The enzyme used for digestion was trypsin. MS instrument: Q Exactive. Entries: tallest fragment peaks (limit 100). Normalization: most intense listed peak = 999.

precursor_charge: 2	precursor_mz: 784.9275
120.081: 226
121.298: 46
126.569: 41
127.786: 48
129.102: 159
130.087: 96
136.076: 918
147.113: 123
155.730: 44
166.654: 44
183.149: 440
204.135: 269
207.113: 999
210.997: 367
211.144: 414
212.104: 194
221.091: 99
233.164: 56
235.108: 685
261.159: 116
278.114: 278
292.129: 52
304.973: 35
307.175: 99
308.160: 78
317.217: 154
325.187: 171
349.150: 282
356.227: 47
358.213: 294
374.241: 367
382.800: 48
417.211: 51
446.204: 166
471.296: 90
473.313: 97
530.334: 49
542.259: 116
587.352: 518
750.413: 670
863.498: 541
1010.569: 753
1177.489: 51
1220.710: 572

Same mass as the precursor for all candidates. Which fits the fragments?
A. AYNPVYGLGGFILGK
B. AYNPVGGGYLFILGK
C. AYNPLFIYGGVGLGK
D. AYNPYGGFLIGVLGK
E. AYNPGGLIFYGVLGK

C (AYNPLFIYGGVGLGK). Matching b and y ions: 7 for A, 7 for B, 14 for C, 8 for D and 8 for E.

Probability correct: 0.99
Ion assignments: [(147.113, "y1 +K"), (204.135, "y2 +G"), (317.217, "y3 +L"), (374.241, "y4 +G"), (473.313, "y5 +V"), (530.334, "y6 +G"), (587.352, "y7 +G"), (750.413, "y8 +Y"), (863.498, "y9 +I"), (1010.569, "y10 +F"), (1220.710, "y12 +PL"), (235.108, "b2 +AY"), (349.150, "b3 +N"), (446.204, "b4 +P"), (129.102, "y1-H2O"), (130.087, "y1-NH3"), (356.227, "y4-H2O"), (542.259, "b5-NH3"), (207.113, "a2"), (183.149, "int. PL-CO"), (211.144, "int. PL"), (212.104, "int. NP"), (221.091, "int. YG"), (233.164, "int. LF-CO"), (261.159, "int. LF"), (278.114, "int. YN"), (325.187, "int. NPL"), (358.213, "int. PLF"), (471.296, "int. PLFI"), (120.081, "imm F"), (136.076, "imm Y")]